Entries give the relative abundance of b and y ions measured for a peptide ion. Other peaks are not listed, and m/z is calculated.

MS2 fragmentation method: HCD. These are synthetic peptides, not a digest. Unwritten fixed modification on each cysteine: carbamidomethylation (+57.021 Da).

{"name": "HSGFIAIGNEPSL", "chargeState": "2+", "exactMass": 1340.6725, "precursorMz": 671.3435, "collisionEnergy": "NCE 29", "ms2": [[110.071,31,"Imm-H"],[132.102,100,"y1"],[219.134,117,"y2"],[225.098,32,"b2"],[316.187,999,"y3"],[363.700,17,"b7++"],[429.188,68,"b4"],[445.229,41,"y4"],[513.754,74,"b10++"],[542.272,153,"b5"],[613.309,269,"b6"],[616.294,44,"y6"],[726.393,312,"b7"],[729.378,57,"y7"],[783.415,64,"b8"],[800.415,34,"y8"],[897.458,95,"b9"],[1026.500,522,"b10"],[1210.585,20,"b12"]]}

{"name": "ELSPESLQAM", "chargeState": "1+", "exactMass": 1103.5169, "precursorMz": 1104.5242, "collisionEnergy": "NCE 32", "ms2": [[150.058,351,"y1"],[243.134,235,"b2"],[330.166,423,"b3"],[349.154,337,"y3"],[427.219,999,"b4"],[462.238,102,"y4"],[556.261,523,"b5"],[643.293,546,"b6"],[756.377,344,"b7"],[775.365,956,"y7"],[862.398,113,"y8"],[884.436,182,"b8"],[955.473,171,"b9"]]}

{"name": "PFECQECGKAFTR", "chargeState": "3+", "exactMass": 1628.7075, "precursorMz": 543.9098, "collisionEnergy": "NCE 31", "ms2": [[175.119,606,"y1"],[245.128,250,"b2"],[420.213,121,"y7++"],[423.235,102,"y3"],[494.272,353,"y4"],[628.779,528,"y10++"],[679.389,223,"y6"],[693.300,999,"y11++"],[766.835,981,"y12++"],[839.419,200,"y7"],[968.462,120,"y8"],[1096.520,87,"y9"],[1256.551,87,"y10"]]}

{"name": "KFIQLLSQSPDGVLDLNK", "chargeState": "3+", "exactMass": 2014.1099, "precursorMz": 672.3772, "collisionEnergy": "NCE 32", "ms2": [[147.113,93,"y1"],[259.160,10,"b4++"],[261.156,260,"y2"],[276.171,44,"b2"],[315.702,29,"b5++"],[372.244,74,"b6++"],[374.240,237,"y3"],[389.255,89,"b3"],[415.760,81,"b7++"],[485.764,646,"y9++"],[489.267,270,"y4"],[517.313,161,"b4"],[523.306,90,"b9++"],[529.280,121,"y10++"],[602.351,519,"y5"],[630.397,531,"b5"],[701.419,87,"y6"],[743.481,398,"b6"],[758.441,462,"y7"],[830.513,158,"b7"],[873.468,420,"y8"],[958.572,169,"b8"],[970.520,999,"y9"],[1045.604,208,"b9"],[1057.552,249,"y10"],[1185.611,14,"y11"],[1272.643,53,"y12"]]}

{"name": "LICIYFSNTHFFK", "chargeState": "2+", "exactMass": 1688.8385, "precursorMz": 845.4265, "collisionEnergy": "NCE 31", "ms2": [[147.113,142,"y1"],[227.175,218,"b2"],[294.181,62,"y2"],[387.206,742,"b3"],[441.250,128,"y3"],[500.290,36,"b4"],[578.309,142,"y4"],[679.356,66,"y5"],[732.342,190,"y11++"],[793.399,115,"y6"],[880.431,322,"y7"],[1027.500,595,"y8"],[1190.563,999,"y9"],[1303.647,276,"y10"],[1463.678,331,"y11"]]}

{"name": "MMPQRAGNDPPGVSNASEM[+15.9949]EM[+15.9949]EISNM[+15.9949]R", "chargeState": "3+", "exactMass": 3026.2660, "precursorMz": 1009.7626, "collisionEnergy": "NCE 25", "ms2": [[175.119,64,"y1"],[263.088,101,"b2"],[436.197,76,"y3"],[523.229,388,"y4"],[626.782,55,"b12++"],[636.313,99,"y5"],[676.316,65,"b13++"],[702.776,56,"y11++"],[715.338,60,"b6"],[765.356,71,"y6"],[795.316,56,"y13++"],[812.372,110,"b16++"],[838.832,67,"y14++"],[886.402,46,"b8"],[912.391,76,"y7"],[965.403,95,"y17++"],[1001.429,999,"b9"],[1013.929,604,"y18++"],[1041.434,100,"y8"],[1098.482,57,"b10"],[1188.469,65,"y9"],[1196.487,45,"b22++"],[1253.029,67,"b23++"],[1317.512,65,"y10"],[1351.625,204,"b13"],[1353.567,39,"b25++"],[1383.100,54,"y25++"],[1404.544,118,"y11"],[1475.581,65,"y12"],[1589.624,64,"y13"],[1676.656,47,"y14"]]}

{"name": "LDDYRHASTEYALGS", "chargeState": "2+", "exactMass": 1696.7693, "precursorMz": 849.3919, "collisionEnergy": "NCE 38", "ms2": [[106.050,41,"y1"],[163.071,81,"y2"],[229.118,98,"b2"],[276.155,46,"y3"],[344.145,128,"b3"],[347.193,10,"y4"],[436.206,209,"b7++"],[479.723,334,"b8++"],[530.246,272,"b9++"],[594.768,999,"b10++"],[663.310,213,"b5"],[676.299,244,"b11++"],[711.818,69,"b12++"],[800.369,152,"b6"],[827.378,24,"y8"],[871.406,218,"b7"],[958.438,93,"b8"],[1059.485,56,"b9"],[1188.528,379,"b10"],[1351.591,62,"b11"],[1422.628,60,"b12"]]}

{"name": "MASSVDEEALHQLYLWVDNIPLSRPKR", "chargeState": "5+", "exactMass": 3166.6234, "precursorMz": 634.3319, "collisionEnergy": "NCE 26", "ms2": [[175.119,66,"y1"],[203.085,59,"b2"],[215.138,57,"y5+++"],[290.117,43,"b3"],[399.235,28,"y10+++"],[427.272,268,"y7++"],[432.258,64,"y11+++"],[483.814,37,"y8++"],[494.284,45,"y12+++"],[531.979,23,"y13+++"],[540.835,277,"y9++"],[598.349,999,"y10++"],[647.883,814,"y11++"],[649.788,118,"b12++"],[706.330,168,"b13++"],[740.923,467,"y12++"],[773.774,35,"y19+++"],[787.861,185,"b14++"],[797.465,117,"y13++"],[816.789,24,"y20+++"],[844.403,113,"b15++"],[859.803,31,"y21+++"],[878.996,43,"y14++"],[898.145,124,"y22+++"],[931.168,31,"y23+++"],[937.443,69,"b16++"],[960.179,30,"y24+++"],[1411.652,21,"b13"],[1574.716,30,"b14"],[1687.800,32,"b15"]]}

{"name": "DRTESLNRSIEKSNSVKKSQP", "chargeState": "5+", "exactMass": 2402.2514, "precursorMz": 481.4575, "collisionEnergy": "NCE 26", "ms2": [[116.071,999,"y1"],[251.616,23,"b4++"],[272.135,62,"b2"],[294.179,14,"y5++"],[295.132,22,"b5++"],[368.212,19,"y10+++"],[373.183,70,"b3"],[411.226,18,"y11+++"],[459.256,28,"y4"],[486.746,32,"b8++"],[487.767,126,"y9++"],[502.226,169,"b4"],[506.262,25,"b13+++"],[529.965,56,"y14+++"],[530.263,124,"b9++"],[551.814,152,"y10++"],[567.980,343,"y15+++"],[586.805,197,"b10++"],[589.258,200,"b5"],[605.674,142,"y16+++"],[616.336,79,"y11++"],[634.685,176,"y17+++"],[649.008,37,"b17+++"],[651.326,212,"b11++"],[691.706,47,"b18+++"],[715.373,61,"b12++"],[716.394,23,"y13++"]]}

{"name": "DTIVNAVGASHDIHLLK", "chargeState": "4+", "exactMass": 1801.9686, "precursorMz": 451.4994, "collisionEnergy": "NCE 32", "ms2": [[147.113,235,"y1"],[187.144,75,"y3++"],[217.082,239,"b2"],[255.674,27,"y4++"],[260.197,246,"y2"],[312.216,30,"y5++"],[330.166,115,"b3"],[373.281,95,"y3"],[429.234,91,"b4"],[438.259,169,"y7++"],[481.775,233,"y8++"],[510.340,113,"y4"],[517.293,68,"y9++"],[543.277,58,"b5"],[545.804,999,"y10++"],[595.338,234,"y11++"],[614.314,200,"b6"],[623.424,84,"y5"],[630.857,153,"y12++"],[687.878,167,"y13++"],[737.412,47,"y14++"],[738.451,140,"y6"],[875.510,75,"y7"],[962.542,76,"y8"],[1090.600,154,"y10"],[1189.669,22,"y11"]]}

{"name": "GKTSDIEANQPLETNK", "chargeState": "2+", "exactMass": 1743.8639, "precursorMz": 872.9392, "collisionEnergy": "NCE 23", "ms2": [[186.124,253,"b2"],[261.156,185,"y2"],[287.171,106,"b3"],[362.203,447,"y3"],[489.230,487,"b5"],[491.246,173,"y4"],[602.314,363,"b6"],[701.383,999,"y6"],[731.357,279,"b7"],[780.381,140,"y14++"],[799.886,123,"b15++"],[802.394,239,"b8"],[829.441,155,"y7"],[916.437,218,"b9"],[943.484,355,"y8"],[1014.521,518,"y9"],[1044.496,618,"b10"],[1143.564,784,"y10"],[1254.632,182,"b12"],[1256.648,606,"y11"],[1371.675,222,"y12"],[1383.675,463,"b13"],[1458.707,272,"y13"],[1484.723,149,"b14"],[1559.755,306,"y14"],[1598.766,75,"b15"]]}

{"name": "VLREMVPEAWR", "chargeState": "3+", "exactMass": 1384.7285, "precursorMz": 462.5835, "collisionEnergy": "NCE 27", "ms2": [[175.119,72,"y1"],[213.160,12,"b2"],[315.176,68,"b5++"],[329.669,939,"y5++"],[361.198,37,"y2"],[364.710,11,"b6++"],[369.261,24,"b3"],[413.236,21,"b7++"],[432.235,225,"y3"],[444.723,13,"y7++"],[498.303,45,"b4"],[561.278,258,"y4"],[587.295,31,"y9++"],[629.344,614,"b5"],[643.837,26,"y10++"],[658.331,999,"y5"],[728.412,485,"b6"],[757.399,9,"y6"]]}